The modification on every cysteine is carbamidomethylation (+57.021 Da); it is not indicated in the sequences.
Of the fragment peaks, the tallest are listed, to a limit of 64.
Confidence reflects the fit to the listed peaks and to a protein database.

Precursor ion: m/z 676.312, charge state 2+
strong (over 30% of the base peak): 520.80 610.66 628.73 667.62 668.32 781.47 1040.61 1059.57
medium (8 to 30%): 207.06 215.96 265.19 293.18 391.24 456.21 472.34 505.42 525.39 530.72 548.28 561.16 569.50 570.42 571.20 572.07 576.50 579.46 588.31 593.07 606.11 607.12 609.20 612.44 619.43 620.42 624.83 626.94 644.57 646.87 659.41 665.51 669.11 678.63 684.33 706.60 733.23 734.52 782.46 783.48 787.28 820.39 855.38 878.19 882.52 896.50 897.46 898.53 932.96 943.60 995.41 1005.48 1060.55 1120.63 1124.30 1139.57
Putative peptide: YEYDPDISPPR (99%)
Mods: none
Share of listed intensity explained: 32%
Protein: BUD13 homolog (BUD13, Q9BRD0)
Protein positions: 318-328
Organism: Homo sapiens
Precursor neutral mass: 1350.609 Da
Assignments: y7 (781.47) | y9 (1059.57) | p-H2O++ (667.62) | b5 (668.32) | y7++ (391.24) | y9 isotope (1060.55) | y7 isotope (782.46) | y8 (896.50) | y5 (569.50) | a2 (265.19) | y8 isotope (897.46) | b2 (293.18) | b4 (571.20) | b3 (456.21) | y6 (684.33)

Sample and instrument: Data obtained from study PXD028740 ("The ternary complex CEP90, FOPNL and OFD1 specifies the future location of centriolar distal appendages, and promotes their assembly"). Sample from Homo sapiens. Conditions of this sample: strain: HEK293 Flp-In T-REx; material: centrosome-nucleus complexes; extract: streptavidin pull-down (BioID). The proteins were cleaved with trypsin. How were the spectra acquired? On Orbitrap Fusion, using CID. MS2 resolution: low (0.5 m/z tolerance).